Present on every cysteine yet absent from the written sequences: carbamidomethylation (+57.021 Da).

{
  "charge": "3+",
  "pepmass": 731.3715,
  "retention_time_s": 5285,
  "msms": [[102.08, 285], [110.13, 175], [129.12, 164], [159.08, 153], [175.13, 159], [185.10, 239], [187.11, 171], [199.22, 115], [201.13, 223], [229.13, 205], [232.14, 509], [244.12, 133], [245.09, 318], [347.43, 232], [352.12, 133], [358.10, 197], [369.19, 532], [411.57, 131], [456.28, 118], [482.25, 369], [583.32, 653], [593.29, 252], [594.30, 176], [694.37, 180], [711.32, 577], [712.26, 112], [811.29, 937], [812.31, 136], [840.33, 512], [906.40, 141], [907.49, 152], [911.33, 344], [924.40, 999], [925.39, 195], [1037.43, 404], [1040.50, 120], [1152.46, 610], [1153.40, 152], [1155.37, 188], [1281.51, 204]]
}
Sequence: (-17.03)-QTLVRDDLLDEAEQTLHGR (secure)
Modified residues: cyclisation to pyroglutamate on the N-terminus
Calculated monoisotopic mass: 2191.0869 Da
Matched intensity: 77%
Backbone bonds with an ion: 12 of 18
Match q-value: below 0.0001
Source protein: Uncharacterized protein (SPN3US_0056, G5DEE9)
Organism: Salmonella phage
Measured neutral mass: 2191.093 Da
Peak assignments: immonium H = 110.13, y1+ = 175.13, y3++ or a2+ = 185.10, y2+ = 232.14, y9+++ = 347.43, y3-NH3+ = 352.12, y3+ = 369.19, y8++ = 456.28, y4+ = 482.25, y5+ = 583.32, y18+++ or y6-NH3+ = 694.37, y6+ = 711.32, y6+ 13C = 712.26, b7+ = 811.29, b7+ 13C = 812.31, y7+ = 840.33, b8-H2O+ = 906.40, y8+ = 911.33, b8+ = 924.40, b8+ 13C = 925.39, b9+ = 1037.43, y9+ = 1040.50, b10+ = 1152.46, b10+ 13C = 1153.40, y10+ = 1155.37, b11+ = 1281.51

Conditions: Organism of origin: Salmonella phage SPN3US. Recorded for this sample: material: cells; medium: M9CA medium with glucose. The digesting enzyme was trypsin. The peptides were measured on Orbitrap Fusion Lumos. Fragments were measured at unit resolution, so match them within 0.5 m/z.